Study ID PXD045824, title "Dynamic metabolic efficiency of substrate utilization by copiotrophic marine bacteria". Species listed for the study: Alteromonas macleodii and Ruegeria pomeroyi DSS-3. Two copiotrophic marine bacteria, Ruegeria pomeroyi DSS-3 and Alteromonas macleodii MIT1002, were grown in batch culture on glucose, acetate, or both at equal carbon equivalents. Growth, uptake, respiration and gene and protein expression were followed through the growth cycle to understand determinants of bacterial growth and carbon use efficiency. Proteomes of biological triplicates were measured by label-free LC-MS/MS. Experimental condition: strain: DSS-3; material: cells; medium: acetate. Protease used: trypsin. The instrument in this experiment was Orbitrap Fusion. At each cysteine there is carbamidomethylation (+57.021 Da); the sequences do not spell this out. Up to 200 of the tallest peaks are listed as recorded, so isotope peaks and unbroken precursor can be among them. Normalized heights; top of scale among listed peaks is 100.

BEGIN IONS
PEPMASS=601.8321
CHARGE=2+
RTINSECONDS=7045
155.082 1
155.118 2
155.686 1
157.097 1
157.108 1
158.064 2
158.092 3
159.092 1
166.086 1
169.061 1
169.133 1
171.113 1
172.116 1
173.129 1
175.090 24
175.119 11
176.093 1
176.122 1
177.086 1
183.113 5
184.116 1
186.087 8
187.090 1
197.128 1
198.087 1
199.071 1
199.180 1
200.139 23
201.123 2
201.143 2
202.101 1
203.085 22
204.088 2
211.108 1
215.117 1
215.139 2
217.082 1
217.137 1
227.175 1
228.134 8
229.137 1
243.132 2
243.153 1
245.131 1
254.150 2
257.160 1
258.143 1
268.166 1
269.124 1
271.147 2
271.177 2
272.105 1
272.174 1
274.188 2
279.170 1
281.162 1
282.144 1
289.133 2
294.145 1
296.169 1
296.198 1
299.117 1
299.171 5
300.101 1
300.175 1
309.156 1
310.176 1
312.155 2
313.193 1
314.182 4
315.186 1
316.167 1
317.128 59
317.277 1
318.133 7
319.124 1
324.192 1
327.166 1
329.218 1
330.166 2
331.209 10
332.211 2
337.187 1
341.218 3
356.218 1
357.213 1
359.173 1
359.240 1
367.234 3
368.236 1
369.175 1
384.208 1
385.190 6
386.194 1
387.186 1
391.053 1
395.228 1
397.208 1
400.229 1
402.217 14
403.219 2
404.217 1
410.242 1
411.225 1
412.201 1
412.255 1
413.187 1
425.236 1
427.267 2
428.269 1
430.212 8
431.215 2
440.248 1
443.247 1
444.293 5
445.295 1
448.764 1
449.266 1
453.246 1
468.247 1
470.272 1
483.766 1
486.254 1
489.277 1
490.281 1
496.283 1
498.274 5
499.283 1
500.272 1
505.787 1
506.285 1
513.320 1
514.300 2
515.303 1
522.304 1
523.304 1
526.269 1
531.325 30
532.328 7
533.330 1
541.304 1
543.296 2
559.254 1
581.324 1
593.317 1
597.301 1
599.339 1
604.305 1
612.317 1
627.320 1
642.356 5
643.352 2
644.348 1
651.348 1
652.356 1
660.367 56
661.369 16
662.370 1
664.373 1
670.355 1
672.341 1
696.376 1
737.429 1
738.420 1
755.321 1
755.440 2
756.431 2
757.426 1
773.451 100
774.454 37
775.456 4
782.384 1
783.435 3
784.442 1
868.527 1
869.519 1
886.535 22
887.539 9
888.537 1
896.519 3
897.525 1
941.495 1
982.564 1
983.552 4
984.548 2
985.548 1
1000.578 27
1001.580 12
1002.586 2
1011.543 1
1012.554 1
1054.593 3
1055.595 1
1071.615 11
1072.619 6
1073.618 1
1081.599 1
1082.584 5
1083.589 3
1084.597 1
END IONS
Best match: MANILESLGVR (confident)
Calculated mass: 1201.6489 Da; Precursor error: +0.6 ppm; Share of listed intensity explained: 86%; Cleavages seen: 10 of 10; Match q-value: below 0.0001; Measured neutral mass: 1201.650 Da; Order not shown by the fragments: none
Explained peaks: y7 773.451, b3 317.128, y6 660.367, y7+i 774.454, y5 531.325, y9 1000.578, a2 175.090, int(NI-CO) 200.139, y8 886.535, b2 203.085, y6+i 661.369, a4 402.217, y9+i 1001.580, y1 175.119, y10 1071.615, y3 331.209, y8+i 887.539, b4 430.212, int(NI) 228.134, int(AN) 186.087, y5+i 532.328, b3+i 318.133, y10+i 1072.619, y4 444.293, int(ANI) 299.171, int(SL-H2O) 183.113, y6-H2O 642.356, y7+2i 775.456, y3-NH3 314.182, y9-NH3 983.552, y1-NH3 158.092, int(NIL) 341.218, y10-NH3 1054.593, a4+i 403.219, y7-H2O 755.440, a3 289.133, int(LE) 243.132, y2 274.188, y4-NH3 427.267, y9+2i 1002.586, y7-NH3 756.431, int(SL) 201.123, int(LES) 330.166, y5-NH3 514.300, int(LES-H2O) 312.155, int(NI-CO)+i 201.143, int(LE-CO) 215.139, b5 543.296, b2+i 204.088, y9-NH3+i 984.548, b4+i 431.215, y3+i 332.211, y6+2i 662.370, int(IL) 227.175, a2+i 176.093, a5 515.303, int(IL-CO) 199.180, y4+i 445.295, y8+2i 888.537, y10+2i 1073.618, y10-NH3+i 1055.595, b5-NH3 526.269, b3-NH3 300.101, int(ANIL) 412.255, int(SLG) 258.143, y2-NH3 257.160, int(ESLG) 387.186, int(GV) 157.097, y1+i 176.122, int(SL-CO) 173.129, y9-H2O 982.564, int(AN)+i 187.090, int(SLGV) 357.213, int(NI)+i 229.137, prec-NH3^2 593.317, b4-NH3 413.187, int(ES-H2O) 199.071, int(ANI)+i 300.175, int(ILE) 356.218, y8-H2O 868.527, int(ILES) 443.247, b3-H2O 299.117, y9-NH3+2i 985.548, int(LG) 171.113, y1-H2O 157.108, y3-NH3+i 315.186, y4-NH3+i 428.269, b4-H2O 412.201, y5+2i 533.330, int(ES) 217.082, b6 672.341, int(SL-H2O)+i 184.116